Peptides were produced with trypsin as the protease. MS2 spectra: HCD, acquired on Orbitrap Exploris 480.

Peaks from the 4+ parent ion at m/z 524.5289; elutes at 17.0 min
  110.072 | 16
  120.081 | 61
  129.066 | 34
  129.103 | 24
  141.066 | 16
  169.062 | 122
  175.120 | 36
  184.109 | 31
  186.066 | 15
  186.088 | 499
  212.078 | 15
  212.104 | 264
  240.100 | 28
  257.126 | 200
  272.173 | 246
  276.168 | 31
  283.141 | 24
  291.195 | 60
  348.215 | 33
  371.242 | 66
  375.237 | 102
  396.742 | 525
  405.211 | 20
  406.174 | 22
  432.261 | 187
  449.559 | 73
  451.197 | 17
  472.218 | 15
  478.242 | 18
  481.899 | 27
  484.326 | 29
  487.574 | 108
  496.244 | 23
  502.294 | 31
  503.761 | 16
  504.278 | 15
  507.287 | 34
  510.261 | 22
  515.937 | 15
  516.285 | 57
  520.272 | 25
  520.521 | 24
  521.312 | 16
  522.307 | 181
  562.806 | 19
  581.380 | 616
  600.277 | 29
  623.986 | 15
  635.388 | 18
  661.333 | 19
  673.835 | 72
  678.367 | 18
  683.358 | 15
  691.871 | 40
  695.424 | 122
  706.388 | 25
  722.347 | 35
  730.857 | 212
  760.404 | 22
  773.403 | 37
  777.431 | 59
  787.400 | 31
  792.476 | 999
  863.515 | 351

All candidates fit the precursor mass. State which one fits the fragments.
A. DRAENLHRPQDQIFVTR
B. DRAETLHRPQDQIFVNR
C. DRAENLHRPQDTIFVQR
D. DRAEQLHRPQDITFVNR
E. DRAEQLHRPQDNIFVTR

(E)
Matching the b and y ions to the spectrum gives 10 for A, 3 for B, 3 for C, 7 for D and 14 for E.

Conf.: 0.99
Fragment assignments:
ion	m/z
Imm-H	110.07
Imm-F	120.08
y1	175.12
y2	276.17
y3	375.24
b11³⁺	449.56
b4	472.22
b12³⁺	487.57
b8²⁺	503.76
prec-NH3⁴⁺	520.27
prec-NH3⁴⁺ iso1	520.52
y4	522.31
b5	600.28
y5	635.39
b11²⁺	673.84
y11-NH3²⁺	683.36
y11²⁺	691.87
b12-NH3²⁺	722.35
b12²⁺	730.86
b13²⁺	787.40